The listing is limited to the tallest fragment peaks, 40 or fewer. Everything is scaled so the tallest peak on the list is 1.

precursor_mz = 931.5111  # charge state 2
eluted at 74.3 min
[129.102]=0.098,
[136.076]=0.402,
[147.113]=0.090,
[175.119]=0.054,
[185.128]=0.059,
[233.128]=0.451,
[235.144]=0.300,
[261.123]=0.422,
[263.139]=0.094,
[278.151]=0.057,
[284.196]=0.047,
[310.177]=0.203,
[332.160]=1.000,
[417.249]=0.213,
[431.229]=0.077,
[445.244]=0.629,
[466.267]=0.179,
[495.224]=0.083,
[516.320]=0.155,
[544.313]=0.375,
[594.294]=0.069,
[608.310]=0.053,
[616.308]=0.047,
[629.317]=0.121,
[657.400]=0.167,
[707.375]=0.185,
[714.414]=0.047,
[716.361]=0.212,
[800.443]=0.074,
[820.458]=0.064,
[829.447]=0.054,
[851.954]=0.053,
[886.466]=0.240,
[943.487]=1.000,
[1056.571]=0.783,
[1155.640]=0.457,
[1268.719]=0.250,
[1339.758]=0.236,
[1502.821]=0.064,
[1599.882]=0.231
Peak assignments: 943.487 (y9), 332.160 (internal-PYA), 1056.571 (y10), 445.244 (internal-PYAL), 1155.640 (y11), 233.128 (internal-PY-CO), 261.123 (internal-PY), 136.076 (Y immonium), 544.313 (internal-PYALV), 235.144 (a2), 1268.719 (y12), 886.466 (y8), 1339.758 (y13), 1599.882 (y15), 716.361 (y6), 310.177 (y2), 707.375 (b6), 466.267 (y4), 657.400 (internal-PYALVL), 129.102 (y1-H2O), 263.139 (b2), 147.113 (y1), 431.229 (internal-VPYA), 800.443 (y15(2+)), 594.294 (b5), 1502.821 (y14), 185.128 (internal-AL), 829.447 (y7), 284.196 (internal-ALV)
Sequences that fit:
1. YVPYALVLGGISYGVYK: 99%
Precursor mass error: +2.7 ppm
Backbone bonds with an ion: 13 of 16

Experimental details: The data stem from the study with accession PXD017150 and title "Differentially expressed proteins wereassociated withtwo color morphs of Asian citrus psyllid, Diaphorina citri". Sample species: Diaphorina citri. enzyme=trypsin. Spectra from Q Exactive.